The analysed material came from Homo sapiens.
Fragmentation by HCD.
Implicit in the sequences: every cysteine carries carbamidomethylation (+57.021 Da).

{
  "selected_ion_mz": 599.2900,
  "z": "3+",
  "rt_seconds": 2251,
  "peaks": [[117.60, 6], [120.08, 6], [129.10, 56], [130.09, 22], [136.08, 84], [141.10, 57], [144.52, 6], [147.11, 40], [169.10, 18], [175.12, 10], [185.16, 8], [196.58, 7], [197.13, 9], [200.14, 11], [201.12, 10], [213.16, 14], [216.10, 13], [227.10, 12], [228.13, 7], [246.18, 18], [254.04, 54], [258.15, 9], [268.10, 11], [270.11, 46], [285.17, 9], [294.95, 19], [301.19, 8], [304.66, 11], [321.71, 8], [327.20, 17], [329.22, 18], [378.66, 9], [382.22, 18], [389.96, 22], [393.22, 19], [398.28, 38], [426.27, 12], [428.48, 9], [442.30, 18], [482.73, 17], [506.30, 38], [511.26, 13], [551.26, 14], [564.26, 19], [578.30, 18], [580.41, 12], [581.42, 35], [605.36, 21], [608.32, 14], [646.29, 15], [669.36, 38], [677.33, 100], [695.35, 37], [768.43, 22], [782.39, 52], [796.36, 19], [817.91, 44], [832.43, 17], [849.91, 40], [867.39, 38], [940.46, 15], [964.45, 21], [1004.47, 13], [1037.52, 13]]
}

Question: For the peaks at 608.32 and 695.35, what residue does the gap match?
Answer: Delta = 87.03; match: serine (S) (residue mass 87.03).

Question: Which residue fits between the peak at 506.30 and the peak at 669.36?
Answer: Delta = 163.06; match: tyrosine (Y) (residue mass 163.06).

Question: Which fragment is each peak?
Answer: 129.10 -> y1-H2O, 130.09 -> y1-NH3, 136.08 -> Imm-Y, 141.10 -> a2, 147.11 -> y1, 169.10 -> b2, 227.10 -> int. PE, 246.18 -> y2, 270.11 -> int. PGD, 285.17 -> int. AGR, 304.66 -> b6^2, 329.22 -> y3-CH4SO, 382.22 -> b4, 393.22 -> y3, 442.30 -> y4-CH4SO, 482.73 -> b10^2, 506.30 -> y4, 551.26 -> y9^2, 564.26 -> b11^2, 605.36 -> y5-CH4SO, 608.32 -> b6, 669.36 -> y5, 677.33 -> b7-H2O, 695.35 -> b7, 768.43 -> y6-CH4SO, 817.91 -> y15-CH4SO^2, 832.43 -> y6, 849.91 -> y15^2, 964.45 -> b10, 1004.47 -> y8, 1037.52 -> y9-CH4SO

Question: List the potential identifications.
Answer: PAGRPESPGDYYLM[Oxidation]VK
Estimated probability: 0.90
Other possibilities: nothing close

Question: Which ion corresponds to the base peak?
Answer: Peak at m/z 677.33, assigned b7-H2O: the first 7 residues (PAGRPES), charge 1+ after loss of water.

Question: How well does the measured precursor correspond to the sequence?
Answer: From the calculated m/z, 599.2943, an error of -7.2 ppm follows.

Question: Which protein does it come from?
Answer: Exonuclease 3'-5' domain-containing protein 2 (EXD2, Q9NVH0), residues 401 to 416.

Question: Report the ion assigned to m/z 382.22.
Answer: m/z 382.22 is assigned as b4, that is, the first 4 residues (PAGR), charge 1+.